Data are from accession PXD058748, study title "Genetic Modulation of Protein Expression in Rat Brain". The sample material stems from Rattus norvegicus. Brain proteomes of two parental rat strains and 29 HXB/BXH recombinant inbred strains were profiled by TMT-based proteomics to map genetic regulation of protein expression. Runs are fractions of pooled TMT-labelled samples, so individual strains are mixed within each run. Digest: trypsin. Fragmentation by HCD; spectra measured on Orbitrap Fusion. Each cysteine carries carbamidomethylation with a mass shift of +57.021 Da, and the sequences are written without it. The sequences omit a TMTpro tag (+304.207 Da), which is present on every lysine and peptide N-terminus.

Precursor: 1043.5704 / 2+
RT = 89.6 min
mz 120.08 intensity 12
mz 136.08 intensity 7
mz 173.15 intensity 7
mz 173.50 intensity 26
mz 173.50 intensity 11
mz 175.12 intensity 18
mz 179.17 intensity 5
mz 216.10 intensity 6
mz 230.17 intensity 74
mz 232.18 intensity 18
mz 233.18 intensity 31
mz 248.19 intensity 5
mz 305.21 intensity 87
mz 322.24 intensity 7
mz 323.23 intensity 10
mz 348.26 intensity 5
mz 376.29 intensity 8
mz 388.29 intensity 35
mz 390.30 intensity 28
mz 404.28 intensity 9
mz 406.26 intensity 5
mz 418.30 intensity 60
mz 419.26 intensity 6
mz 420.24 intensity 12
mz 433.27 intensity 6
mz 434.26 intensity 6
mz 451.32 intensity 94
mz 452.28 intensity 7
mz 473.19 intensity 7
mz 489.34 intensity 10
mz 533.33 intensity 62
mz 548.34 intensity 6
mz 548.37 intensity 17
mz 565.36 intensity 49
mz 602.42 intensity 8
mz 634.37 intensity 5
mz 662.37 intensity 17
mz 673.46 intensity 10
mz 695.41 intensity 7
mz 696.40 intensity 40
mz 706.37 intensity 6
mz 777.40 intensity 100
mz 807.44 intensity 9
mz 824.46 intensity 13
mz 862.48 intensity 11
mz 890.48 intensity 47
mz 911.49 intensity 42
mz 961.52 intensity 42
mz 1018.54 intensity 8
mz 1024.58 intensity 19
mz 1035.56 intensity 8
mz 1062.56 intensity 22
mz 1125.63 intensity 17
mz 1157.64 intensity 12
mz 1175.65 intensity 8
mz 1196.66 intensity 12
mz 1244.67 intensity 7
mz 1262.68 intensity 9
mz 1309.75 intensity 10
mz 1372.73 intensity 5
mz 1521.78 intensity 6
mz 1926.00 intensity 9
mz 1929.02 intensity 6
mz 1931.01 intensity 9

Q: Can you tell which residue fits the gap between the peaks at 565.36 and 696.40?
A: Delta = 131.04; match: methionine (M) (residue mass 131.04).

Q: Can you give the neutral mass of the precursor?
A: Subtract 1.00728 from the m/z and multiply the result by 2: 2085.126 Da.

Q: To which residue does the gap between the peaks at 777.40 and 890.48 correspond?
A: Gap 113.08: leucine or isoleucine (L/I), residue mass 113.08.

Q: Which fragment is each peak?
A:
m/z 216.10: internal SQ
m/z 305.21: tag ion
m/z 390.30: a1
m/z 418.30: b1
m/z 451.32: y1
m/z 473.19: internal DEDL
m/z 533.33: b2
m/z 548.34: y2-NH3
m/z 565.36: y2
m/z 634.37: a3
m/z 662.37: b3
m/z 696.40: y3
m/z 777.40: b4
m/z 807.44: y4-NH3
m/z 824.46: y4
m/z 862.48: a5
m/z 890.48: b5
m/z 911.49: y5
m/z 961.52: b6
m/z 1024.58: y6
m/z 1062.56: b7
m/z 1125.63: y7
m/z 1157.64: b8-H2O
m/z 1175.65: b8
m/z 1196.66: y8
m/z 1244.67: b9-H2O
m/z 1262.68: b9
m/z 1309.75: y9
m/z 1372.73: b10-H2O
m/z 1521.78: b11

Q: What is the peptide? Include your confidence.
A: LDEDLATLSQMNK (99%)

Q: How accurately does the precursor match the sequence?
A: m/z calculated: 1043.5709. Resulting error: -0.5 ppm.

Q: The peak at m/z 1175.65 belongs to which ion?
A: m/z 1175.65 is identified as b8, representing the first 8 residues (LDEDLATL), charge 1+.

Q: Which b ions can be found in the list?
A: b1, b2, b3, b4, b5, b6, b7, b8, b9 and b11.